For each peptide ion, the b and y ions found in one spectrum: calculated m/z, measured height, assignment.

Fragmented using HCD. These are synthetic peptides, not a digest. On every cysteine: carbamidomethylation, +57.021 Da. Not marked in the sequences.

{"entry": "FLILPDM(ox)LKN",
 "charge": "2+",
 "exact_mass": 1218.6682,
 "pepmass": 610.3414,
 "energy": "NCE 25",
 "mz": [133.061,261.156,367.181,374.240,423.723,480.265,487.328,521.275,636.302,733.355,846.443,959.527],
 "height": [4,100,8,76,3,2,13,3,3,86,38,23],
 "ion": ["y1","y2","y6^2+","y3","y7^2+","y8^2+","b4","y4","y5","y6","b7","b8"]}

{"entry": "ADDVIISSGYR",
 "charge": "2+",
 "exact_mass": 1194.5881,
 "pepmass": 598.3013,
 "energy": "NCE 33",
 "mz": [175.119,187.071,302.098,338.182,395.204,401.167,482.236,514.251,569.268,682.352,795.436,894.504,1009.531],
 "height": [6,16,94,1,7,39,13,10,65,100,84,8,8],
 "ion": ["y1","b2","b3","y2","y3","b4","y4","b5","y5","y6","y7","y8","y9"]}

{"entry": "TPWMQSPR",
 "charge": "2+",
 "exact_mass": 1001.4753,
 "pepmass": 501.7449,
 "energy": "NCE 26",
 "mz": [175.119,199.108,272.172,359.204,385.187,402.695,451.221,487.262,516.228,618.303,644.286,731.318,804.382,901.435],
 "height": [2,17,8,11,11,28,100,29,5,38,3,1,49,5],
 "ion": ["y1","b2","y2","y3","b3","y6^2+","y7^2+","y4","b4","y5","b5","b6","y6","y7"]}

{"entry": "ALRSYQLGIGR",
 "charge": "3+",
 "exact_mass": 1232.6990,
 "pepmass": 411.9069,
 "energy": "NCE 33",
 "mz": [175.119,185.128,232.140,296.166,341.230,345.224,360.195,402.246,428.262,515.330,525.296,581.838,591.325,643.389,719.383,889.489],
 "height": [15,3,20,3,5,13,2,100,6,42,9,4,21,2,35,2],
 "ion": ["y1","b2","y2","b5^2+","b3","y3","b6^2+","y4","b4","y5","y9^2+","y10^2+","b5","y6","b6","b8"]}

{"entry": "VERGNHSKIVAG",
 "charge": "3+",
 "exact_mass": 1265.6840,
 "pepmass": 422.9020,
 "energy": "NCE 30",
 "mz": [147.076,229.118,246.145,347.175,356.211,385.219,390.691,442.241,454.738,487.324,511.281,519.794,556.284,560.815,574.356,584.315,596.333,693.343,780.375,908.470],
 "height": [83,3,6,30,11,3,26,2,92,6,100,3,31,55,12,7,8,14,11,3],
 "ion": ["y2","b2","y3","b6^2+","y7^2+","b3","b7^2+","b4","b8^2+","y5","b9^2+","y10^2+","b5","b10^2+","y6","y11^2+","b11^2+","b6","b7","b8"]}

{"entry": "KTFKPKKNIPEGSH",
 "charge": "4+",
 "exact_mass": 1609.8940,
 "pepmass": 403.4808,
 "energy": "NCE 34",
 "mz": [156.077,230.150,243.109,263.616,300.130,365.734,377.218,429.173,429.782,486.803,494.940,505.313,526.226,543.345,553.801,602.366,617.849,730.461],
 "height": [100,3,22,80,53,3,4,36,3,7,1,4,68,3,5,1,1,3],
 "ion": ["y1","b2","y2","y5^2+","y3","b6^2+","b3","y4","b7^2+","b8^2+","y13^3+","b4","y5","b9^2+","y10^2+","b5","y11^2+","b6"]}

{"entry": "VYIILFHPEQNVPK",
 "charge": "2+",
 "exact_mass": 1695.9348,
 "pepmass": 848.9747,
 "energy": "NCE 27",
 "mz": [147.113,244.166,263.139,343.234,376.223,457.277,474.749,489.307,548.283,585.336,602.391,604.825,661.367,677.861,714.378,717.909,727.396,749.460,799.440,811.431,886.519,948.490,1095.558,1112.614,1208.642,1240.672,1321.726,1354.715,1434.810,1453.784],
 "height": [7,100,45,4,49,2,3,28,3,3,17,9,19,3,4,22,2,13,3,69,26,49,48,2,31,5,18,22,6,63],
 "ion": ["y1","y2","b2","y3","b3","y4","y8^2+","b4","y9^2+","y5","b5","y10^2+","y11^2+","b11^2+","y6","y12^2+","b12^2+","b6","y13^2+","y7","b7","y8","y9","b9","y10","b10","y11","b11","y12","b12"]}

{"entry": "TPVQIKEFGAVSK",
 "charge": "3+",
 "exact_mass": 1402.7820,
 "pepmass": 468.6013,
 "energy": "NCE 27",
 "mz": [147.113,199.108,234.145,298.176,304.674,333.213,398.732,404.250,426.235,433.243,461.272,472.266,489.785,536.295,539.319,553.814,585.830,603.348,608.340,651.874,667.414,737.383,865.478,978.562,1106.620],
 "height": [10,17,19,6,4,6,4,4,12,8,21,4,12,4,10,37,4,88,27,100,4,23,12,10,2],
 "ion": ["y1","b2","y2","b3","y6^2+","y3","b7^2+","y4","b4","y8^2+","y5","b8^2+","y9^2+","b10^2+","b5","y10^2+","b11^2+","y11^2+","y6","y12^2+","b6","y7","y8","y9","y10"]}

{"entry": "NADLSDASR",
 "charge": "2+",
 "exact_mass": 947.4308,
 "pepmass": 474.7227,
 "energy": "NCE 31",
 "mz": [175.119,186.087,262.151,301.114,333.188,448.215,535.247,648.331,763.358,834.395],
 "height": [20,42,7,54,45,26,100,66,78,16],
 "ion": ["y1","b2","y2","b3","y3","y4","y5","y6","y7","y8"]}

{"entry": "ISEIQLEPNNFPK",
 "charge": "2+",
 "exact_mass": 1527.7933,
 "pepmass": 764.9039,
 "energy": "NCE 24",
 "mz": [147.113,201.123,244.166,330.166,358.690,391.234,443.250,505.277,543.783,571.309,600.325,619.320,664.846,684.393,708.362,716.373,813.435,845.415,958.499,1086.558,1138.574,1199.642,1285.642,1328.684,1415.717],
 "height": [1,8,24,50,1,6,24,3,6,28,10,2,3,15,3,100,15,54,56,47,1,12,6,3,3],
 "ion": ["y1","b2","y2","b3","y6^2+","y3","b4","y4","y9^2+","b5","y10^2+","y5","y11^2+","b6","y12^2+","y6","b7","y7","y8","y9","b10","y10","b11","y11","y12"]}

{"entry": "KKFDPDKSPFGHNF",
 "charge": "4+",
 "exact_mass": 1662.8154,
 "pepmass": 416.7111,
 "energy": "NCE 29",
 "mz": [129.102,166.086,257.197,260.150,280.129,308.676,316.171,348.522,359.669,366.190,382.517,403.185,404.266,430.237,462.238,467.233,473.753,474.210,500.253,512.581,519.293,522.280,524.746,573.272,621.278,624.325,692.854,718.331,731.372,805.363,859.467,933.458,1048.485],
 "height": [52,34,4,60,16,3,2,6,38,4,42,3,6,10,11,10,18,55,15,4,27,5,12,100,22,8,3,31,8,14,2,3,3],
 "ion": ["b2^2+","y1","b2","b4^2+","y2","b5^2+","b8^3+","b9^3+","y6^2+","b6^2+","y10^3+","y7^2+","b3","b7^2+","b12^3+","y8^2+","b8^2+","y4","b13^3+","y13^3+","b4","b9^2+","y9^2+","y10^2+","y5","b11^2+","b12^2+","y6","b6","y7","b7","y8","y9"]}

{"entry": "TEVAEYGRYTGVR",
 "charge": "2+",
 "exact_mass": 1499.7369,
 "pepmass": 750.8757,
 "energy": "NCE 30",
 "mz": [175.119,231.098,330.166,331.209,376.214,401.203,432.257,486.257,530.246,550.778,586.296,595.320,614.286,635.831,700.352,808.442,906.432,971.506,1069.495,1170.543,1171.585,1227.564,1326.632],
 "height": [62,65,23,4,1,13,6,51,7,6,6,14,2,100,5,2,6,2,2,2,3,9,28],
 "ion": ["y1","b2","b3","y3","y6^2+","b4","y4","y8^2+","b5","y9^2+","y10^2+","y5","b11^2+","y11^2+","y12^2+","y7","b8","y8","b9","b10","y10","b11","b12"]}

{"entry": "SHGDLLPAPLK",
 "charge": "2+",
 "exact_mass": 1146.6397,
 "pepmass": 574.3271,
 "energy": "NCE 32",
 "mz": [147.113,225.098,260.197,282.120,357.250,360.687,396.206,397.147,428.287,444.732,510.231,525.340,530.811,623.315,638.424,720.367,751.508,791.405,866.535,923.556,1001.541],
 "height": [22,100,8,9,76,8,3,14,6,2,19,58,35,43,10,3,10,31,10,80,3],
 "ion": ["y1","b2","y2","b3","y3","b7^2+","b8^2+","b4","y4","b9^2+","b5","y5","y10^2+","b6","y6","b7","y7","b8","y8","y9","b10"]}